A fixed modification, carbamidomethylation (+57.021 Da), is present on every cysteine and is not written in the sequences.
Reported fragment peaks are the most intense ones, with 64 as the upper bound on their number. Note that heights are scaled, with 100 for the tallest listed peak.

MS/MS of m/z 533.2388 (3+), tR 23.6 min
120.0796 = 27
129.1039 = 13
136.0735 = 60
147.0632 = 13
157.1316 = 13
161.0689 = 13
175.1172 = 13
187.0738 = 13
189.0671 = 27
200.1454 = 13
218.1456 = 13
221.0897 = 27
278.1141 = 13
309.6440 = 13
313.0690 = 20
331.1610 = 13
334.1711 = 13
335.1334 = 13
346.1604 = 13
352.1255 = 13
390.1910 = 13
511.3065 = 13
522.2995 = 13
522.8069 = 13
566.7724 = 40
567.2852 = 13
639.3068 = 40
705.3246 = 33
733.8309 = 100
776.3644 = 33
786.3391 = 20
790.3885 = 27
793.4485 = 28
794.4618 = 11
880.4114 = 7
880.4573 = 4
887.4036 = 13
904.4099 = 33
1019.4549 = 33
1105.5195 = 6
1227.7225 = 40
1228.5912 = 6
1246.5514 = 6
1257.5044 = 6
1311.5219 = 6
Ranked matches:
1. MGYNIDQHDYSVR (confidence 99%)
Elemental formula: C68H100N20O23S
Monoisotopic mass: 1596.6991 Da
Mass error: -2.8 ppm
Matched intensity: 55%
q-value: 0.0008
Source protein: Translation initiation factor IF-3 (LOC101493023, A0A1S2YP23)
Protein positions: 175-187
Species: Cicer arietinum
Precursor neutral mass: 1596.695 Da
Order taken from the database: D9-V12
Annotated peaks:
- y1, 175.1172
- y5, 639.3068
- y6, 776.3644
- y7, 904.4099
- y8, 1019.4549
- y9^2, 566.7724
- y10, 1246.5514
- y11^2, 705.3246
- y12^2, 733.8309
- b2, 189.0671
- b3, 352.1255
- y7-NH3, 887.4036
- y10-H2O, 1228.5912
- int. GY, 221.0897
- int. YN, 278.1141
- int. GYN, 335.1334
- imm. Y, 136.0735

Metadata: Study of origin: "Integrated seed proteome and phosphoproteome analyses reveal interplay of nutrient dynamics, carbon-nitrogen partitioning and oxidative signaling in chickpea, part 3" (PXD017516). Species sampled: Cicer arietinum. The proteins underwent trypsin digestion. The mass spectrometer was TripleTOF 6600.